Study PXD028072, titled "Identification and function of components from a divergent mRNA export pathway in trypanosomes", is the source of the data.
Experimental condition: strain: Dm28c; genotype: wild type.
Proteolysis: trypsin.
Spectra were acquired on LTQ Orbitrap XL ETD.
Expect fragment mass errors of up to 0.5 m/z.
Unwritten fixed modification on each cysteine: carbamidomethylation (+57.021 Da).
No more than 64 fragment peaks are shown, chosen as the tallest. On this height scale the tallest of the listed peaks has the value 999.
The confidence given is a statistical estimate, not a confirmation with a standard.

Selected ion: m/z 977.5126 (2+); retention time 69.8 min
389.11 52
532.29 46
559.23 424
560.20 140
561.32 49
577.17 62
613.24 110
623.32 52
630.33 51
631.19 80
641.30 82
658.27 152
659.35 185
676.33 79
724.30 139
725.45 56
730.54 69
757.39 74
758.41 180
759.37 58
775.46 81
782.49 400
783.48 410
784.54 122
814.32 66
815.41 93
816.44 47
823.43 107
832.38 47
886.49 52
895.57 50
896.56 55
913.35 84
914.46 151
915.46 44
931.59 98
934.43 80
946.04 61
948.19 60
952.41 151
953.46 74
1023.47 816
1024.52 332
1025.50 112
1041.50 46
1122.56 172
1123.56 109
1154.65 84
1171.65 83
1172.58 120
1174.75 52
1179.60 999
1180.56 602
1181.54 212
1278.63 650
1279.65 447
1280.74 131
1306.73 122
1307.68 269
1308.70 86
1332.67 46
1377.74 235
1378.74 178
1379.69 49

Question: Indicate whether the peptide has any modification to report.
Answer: No modification to report.

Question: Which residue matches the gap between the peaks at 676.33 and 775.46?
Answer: That is a gap of 99.13, so it matches valine (V) (residue mass 99.07).

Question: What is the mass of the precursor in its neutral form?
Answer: That works out to 1953.011 Da: (m/z − 1.00728) × 2.

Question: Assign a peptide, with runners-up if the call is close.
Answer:
1. ELGNYVVGVAEVTYALEK (99%)

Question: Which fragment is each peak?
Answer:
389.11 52 y3
532.29 46 ?
559.23 424 b5-H2O
560.20 140 ?
561.32 49 ?
577.17 62 b5
613.24 110 ?
623.32 52 y5
630.33 51 ?
631.19 80 ?
641.30 82 ?
658.27 152 b6-H2O
659.35 185 b6-NH3
676.33 79 b6
724.30 139 y6
725.45 56 y6 13C
730.54 69 ?
757.39 74 b7-H2O
758.41 180 b7-NH3
759.37 58 b7-NH3 13C
775.46 81 b7
782.49 400 ?
783.48 410 ?
784.54 122 ?
814.32 66 b8-H2O
815.41 93 b8-NH3
816.44 47 b8-NH3 13C
823.43 107 y7
832.38 47 b8
886.49 52 ?
895.57 50 ?
896.56 55 ?
913.35 84 b9-H2O or y17++
914.46 151 b9-NH3
915.46 44 b9-NH3 13C
931.59 98 ?
934.43 80 y8-H2O
946.04 61 ?
948.19 60 ?
952.41 151 y8
953.46 74 y8 13C
1023.47 816 y9
1024.52 332 y9 13C
1025.50 112 ?
1041.50 46 ?
1122.56 172 y10
1123.56 109 y10 13C
1154.65 84 ?
1171.65 83 ?
1172.58 120 ?
1174.75 52 ?
1179.60 999 y11
1180.56 602 y11 13C
1181.54 212 ?
1278.63 650 y12
1279.65 447 y12 13C
1280.74 131 ?
1306.73 122 ?
1307.68 269 ?
1308.70 86 ?
1332.67 46 ?
1377.74 235 y13
1378.74 178 y13 13C
1379.69 49 ?